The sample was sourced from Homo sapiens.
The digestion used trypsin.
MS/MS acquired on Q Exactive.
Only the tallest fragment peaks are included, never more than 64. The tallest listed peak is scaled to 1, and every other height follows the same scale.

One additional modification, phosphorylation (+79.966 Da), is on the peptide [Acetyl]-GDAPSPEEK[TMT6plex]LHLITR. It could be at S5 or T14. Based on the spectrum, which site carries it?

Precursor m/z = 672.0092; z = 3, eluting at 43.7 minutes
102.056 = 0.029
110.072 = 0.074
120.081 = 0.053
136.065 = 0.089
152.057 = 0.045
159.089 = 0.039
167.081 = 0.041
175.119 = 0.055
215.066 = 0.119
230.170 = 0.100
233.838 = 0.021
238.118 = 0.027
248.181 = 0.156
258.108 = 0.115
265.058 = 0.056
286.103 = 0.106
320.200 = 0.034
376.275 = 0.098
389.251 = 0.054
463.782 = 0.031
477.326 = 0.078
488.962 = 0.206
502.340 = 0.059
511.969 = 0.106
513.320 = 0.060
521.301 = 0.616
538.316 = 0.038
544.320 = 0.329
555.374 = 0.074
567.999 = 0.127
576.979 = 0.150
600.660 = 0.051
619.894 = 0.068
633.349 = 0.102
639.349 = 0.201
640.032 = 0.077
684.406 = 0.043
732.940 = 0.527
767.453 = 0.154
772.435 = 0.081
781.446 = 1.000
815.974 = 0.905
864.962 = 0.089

The peptide is [Acetyl]-GDAPS[Phospho]PEEK[TMT6plex]LHLITR, with the modification on S5. With the modification on S5 there is a fit to y7^2 at 555.374, y8^2 at 619.894 and y10^2 at 732.940; with it on T14 there is not.

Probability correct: 0.99
Peak assignments:
175.12  y1
389.25  y3
502.34  y4
320.20  y5^2
555.37  y7^2
619.89  y8^2
684.41  y9^2
732.94  y10^2
864.96  y12^2
576.98  y12^3
600.66  y13^3
215.07  b2
286.10  b3
767.45  y11-98^2
815.97  y12-98^2
258.11  a3
639.35  p-98^3
265.06  int PS[Phospho]
102.06  imm(E)
110.07  imm(H)
230.17  intact tag